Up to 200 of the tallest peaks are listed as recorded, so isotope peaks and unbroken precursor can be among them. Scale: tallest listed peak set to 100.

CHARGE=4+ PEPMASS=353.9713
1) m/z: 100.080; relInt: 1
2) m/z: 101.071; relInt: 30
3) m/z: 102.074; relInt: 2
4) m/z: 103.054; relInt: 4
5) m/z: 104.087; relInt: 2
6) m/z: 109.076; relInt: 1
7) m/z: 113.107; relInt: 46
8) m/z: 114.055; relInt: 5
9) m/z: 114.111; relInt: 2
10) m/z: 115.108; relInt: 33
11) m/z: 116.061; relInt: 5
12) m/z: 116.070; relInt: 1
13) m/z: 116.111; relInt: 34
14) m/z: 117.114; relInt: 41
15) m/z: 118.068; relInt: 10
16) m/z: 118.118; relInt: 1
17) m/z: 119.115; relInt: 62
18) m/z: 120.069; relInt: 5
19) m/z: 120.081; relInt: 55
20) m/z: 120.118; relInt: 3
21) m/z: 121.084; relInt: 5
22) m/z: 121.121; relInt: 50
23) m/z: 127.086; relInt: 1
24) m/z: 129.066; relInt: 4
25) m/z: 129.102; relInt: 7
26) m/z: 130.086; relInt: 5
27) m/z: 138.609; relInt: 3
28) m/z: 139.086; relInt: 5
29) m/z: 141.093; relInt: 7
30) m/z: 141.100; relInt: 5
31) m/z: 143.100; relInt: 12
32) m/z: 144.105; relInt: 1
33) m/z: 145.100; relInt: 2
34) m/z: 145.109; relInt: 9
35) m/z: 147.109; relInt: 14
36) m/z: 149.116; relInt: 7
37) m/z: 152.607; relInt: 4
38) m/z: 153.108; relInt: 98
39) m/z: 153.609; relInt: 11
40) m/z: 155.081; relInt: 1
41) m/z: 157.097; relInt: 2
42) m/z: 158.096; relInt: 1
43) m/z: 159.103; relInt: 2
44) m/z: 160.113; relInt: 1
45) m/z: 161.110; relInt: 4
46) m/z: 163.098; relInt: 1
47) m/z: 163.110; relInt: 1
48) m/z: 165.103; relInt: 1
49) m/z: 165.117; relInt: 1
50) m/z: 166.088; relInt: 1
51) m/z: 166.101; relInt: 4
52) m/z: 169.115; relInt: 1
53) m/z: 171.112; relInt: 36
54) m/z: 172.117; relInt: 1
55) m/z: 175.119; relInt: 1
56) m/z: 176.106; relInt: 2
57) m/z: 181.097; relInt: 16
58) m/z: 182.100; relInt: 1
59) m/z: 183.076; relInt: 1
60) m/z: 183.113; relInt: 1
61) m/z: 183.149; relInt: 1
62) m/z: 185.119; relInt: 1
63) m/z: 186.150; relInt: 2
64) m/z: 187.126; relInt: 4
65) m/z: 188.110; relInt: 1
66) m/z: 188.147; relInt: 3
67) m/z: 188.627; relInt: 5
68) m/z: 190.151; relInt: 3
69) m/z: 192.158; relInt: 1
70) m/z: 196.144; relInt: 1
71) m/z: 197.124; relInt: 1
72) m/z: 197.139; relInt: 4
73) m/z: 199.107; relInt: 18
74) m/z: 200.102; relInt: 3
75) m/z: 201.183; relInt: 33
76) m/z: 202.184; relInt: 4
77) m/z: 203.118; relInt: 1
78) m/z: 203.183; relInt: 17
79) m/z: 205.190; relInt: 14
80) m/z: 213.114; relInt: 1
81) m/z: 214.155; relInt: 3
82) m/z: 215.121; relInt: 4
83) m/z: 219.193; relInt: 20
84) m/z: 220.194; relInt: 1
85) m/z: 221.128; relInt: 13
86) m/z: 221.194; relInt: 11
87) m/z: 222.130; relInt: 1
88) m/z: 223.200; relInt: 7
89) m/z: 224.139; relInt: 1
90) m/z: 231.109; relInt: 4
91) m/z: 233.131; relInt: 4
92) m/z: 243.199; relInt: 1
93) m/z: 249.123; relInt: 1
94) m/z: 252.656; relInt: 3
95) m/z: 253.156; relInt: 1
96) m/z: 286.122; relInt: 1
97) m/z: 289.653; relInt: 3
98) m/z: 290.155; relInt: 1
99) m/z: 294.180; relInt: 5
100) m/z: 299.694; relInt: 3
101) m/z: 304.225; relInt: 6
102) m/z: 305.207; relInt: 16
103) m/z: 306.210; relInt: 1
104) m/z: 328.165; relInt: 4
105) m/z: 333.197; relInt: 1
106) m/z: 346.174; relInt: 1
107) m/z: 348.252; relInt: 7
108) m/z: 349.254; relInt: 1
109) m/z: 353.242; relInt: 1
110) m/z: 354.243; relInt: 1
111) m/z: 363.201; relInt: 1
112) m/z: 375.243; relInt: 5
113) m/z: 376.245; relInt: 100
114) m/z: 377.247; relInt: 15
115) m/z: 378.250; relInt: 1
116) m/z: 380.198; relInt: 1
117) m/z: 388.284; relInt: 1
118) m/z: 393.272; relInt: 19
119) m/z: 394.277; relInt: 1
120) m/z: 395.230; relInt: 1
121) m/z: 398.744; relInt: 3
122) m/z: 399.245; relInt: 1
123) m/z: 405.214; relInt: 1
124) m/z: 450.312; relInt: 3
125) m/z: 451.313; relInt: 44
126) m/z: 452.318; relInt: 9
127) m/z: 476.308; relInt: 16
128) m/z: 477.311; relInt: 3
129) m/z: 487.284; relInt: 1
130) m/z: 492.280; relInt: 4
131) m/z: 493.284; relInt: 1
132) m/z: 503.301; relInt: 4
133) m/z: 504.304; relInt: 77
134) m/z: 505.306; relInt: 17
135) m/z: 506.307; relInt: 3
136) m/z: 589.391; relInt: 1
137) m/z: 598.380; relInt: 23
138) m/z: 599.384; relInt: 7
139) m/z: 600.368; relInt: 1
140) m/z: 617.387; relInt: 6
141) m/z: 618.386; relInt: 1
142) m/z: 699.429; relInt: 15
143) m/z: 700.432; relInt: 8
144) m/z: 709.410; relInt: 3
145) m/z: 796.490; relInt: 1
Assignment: [+304.2054]-AQLPTFK[+304.2054]
Estimated probability: 99%
Modifications: an iTRAQ 8-plex tag on the N-terminus and an iTRAQ 8-plex tag on K7
Cleavages seen: 6 of 6
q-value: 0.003
Source protein: Glutathione S-transferase (A7XZW3)
Protein positions: 55-61
Species: Ctenopharyngodon idella
Order taken from the database: none
Explained peaks: Imm-Q at 101.071, Imm-Q 13C at 102.074, tag reporter at 113.107, tag reporter at 114.111, tag reporter at 115.108, tag reporter at 116.111, tag reporter at 117.114, tag reporter at 118.118, tag reporter at 119.115, tag reporter at 120.118, tag reporter at 121.121, y2 2+ at 299.694, tag ion at 305.207, tag ion 13C at 306.210, internal-PTF-H2O at 328.165, internal-PTF at 346.174, a1 at 348.252, a1 13C at 349.254, b1 at 376.245, b1 13C at 377.247, b1 13C2 at 378.250, y4 2+ at 398.744, y4 2+ 13C at 399.245, y1 at 451.313, y1 13C at 452.318, a2 at 476.308, a2 13C at 477.311, b2 at 504.304, b2 13C at 505.306, b2 13C2 at 506.307, a3 at 589.391, y2 at 598.380, y2 13C at 599.384, b3 at 617.387, b3 13C at 618.386, y3 at 699.429, y3 13C at 700.432

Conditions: The enzyme used for digestion was trypsin. The data come from Q Exactive.